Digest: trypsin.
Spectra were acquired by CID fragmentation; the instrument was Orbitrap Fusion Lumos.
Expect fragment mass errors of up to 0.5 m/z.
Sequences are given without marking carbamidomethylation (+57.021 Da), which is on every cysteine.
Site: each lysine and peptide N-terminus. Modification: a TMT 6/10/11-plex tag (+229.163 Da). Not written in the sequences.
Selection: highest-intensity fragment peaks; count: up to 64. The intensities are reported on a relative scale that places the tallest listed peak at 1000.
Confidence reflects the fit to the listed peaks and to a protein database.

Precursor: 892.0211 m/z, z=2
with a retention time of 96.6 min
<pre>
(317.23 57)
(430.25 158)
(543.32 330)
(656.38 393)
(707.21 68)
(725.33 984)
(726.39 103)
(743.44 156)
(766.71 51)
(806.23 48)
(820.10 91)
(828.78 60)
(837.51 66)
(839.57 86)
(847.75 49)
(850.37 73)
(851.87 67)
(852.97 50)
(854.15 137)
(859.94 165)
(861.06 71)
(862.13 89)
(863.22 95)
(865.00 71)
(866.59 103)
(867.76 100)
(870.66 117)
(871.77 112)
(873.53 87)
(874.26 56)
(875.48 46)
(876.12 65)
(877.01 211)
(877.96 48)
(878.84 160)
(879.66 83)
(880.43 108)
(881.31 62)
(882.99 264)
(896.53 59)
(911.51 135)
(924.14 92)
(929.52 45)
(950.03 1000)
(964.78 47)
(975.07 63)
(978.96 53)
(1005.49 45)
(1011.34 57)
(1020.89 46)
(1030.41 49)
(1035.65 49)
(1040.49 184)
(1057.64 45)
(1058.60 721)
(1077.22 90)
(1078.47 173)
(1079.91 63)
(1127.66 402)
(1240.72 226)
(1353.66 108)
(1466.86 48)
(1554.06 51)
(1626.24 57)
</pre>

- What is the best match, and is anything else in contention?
  SLLISWEPPAVSVR
Estimated confidence: 0.99

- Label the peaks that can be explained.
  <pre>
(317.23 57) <b_1>
(430.25 158) <b_2>
(543.32 330) <b_3>
(656.38 393) <b_4>
(707.21 68) <n/a>
(725.33 984) <y_7>
(726.39 103) <y_7 13C>
(743.44 156) <b_5>
(766.71 51) <n/a>
(806.23 48) <n/a>
(820.10 91) <n/a>
(828.78 60) <n/a>
(837.51 66) <y_8-NH3>
(839.57 86) <n/a>
(847.75 49) <n/a>
(850.37 73) <n/a>
(851.87 67) <n/a>
(852.97 50) <n/a>
(854.15 137) <n/a>
(859.94 165) <n/a>
(861.06 71) <n/a>
(862.13 89) <n/a>
(863.22 95) <n/a>
(865.00 71) <n/a>
(866.59 103) <n/a>
(867.76 100) <n/a>
(870.66 117) <n/a>
(871.77 112) <n/a>
(873.53 87) <n/a>
(874.26 56) <n/a>
(875.48 46) <n/a>
(876.12 65) <n/a>
(877.01 211) <n/a>
(877.96 48) <n/a>
(878.84 160) <n/a>
(879.66 83) <n/a>
(880.43 108) <n/a>
(881.31 62) <n/a>
(882.99 264) <precursor-H2O++>
(896.53 59) <n/a>
(911.51 135) <b_6-H2O>
(924.14 92) <n/a>
(929.52 45) <b_6>
(950.03 1000) <n/a>
(964.78 47) <n/a>
(975.07 63) <n/a>
(978.96 53) <n/a>
(1005.49 45) <n/a>
(1011.34 57) <n/a>
(1020.89 46) <n/a>
(1030.41 49) <n/a>
(1035.65 49) <n/a>
(1040.49 184) <y_9>
(1057.64 45) <n/a>
(1058.60 721) <b_7>
(1077.22 90) <n/a>
(1078.47 173) <n/a>
(1079.91 63) <n/a>
(1127.66 402) <y_10>
(1240.72 226) <y_11>
(1353.66 108) <y_12>
(1466.86 48) <y_13>
(1554.06 51) <n/a>
(1626.24 57) <n/a>
</pre>

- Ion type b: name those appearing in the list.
  b1, b2, b3, b4, b5, b6 and b7.

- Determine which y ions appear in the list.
  y7, y9, y10, y11, y12 and y13.

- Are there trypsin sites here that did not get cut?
  Zero.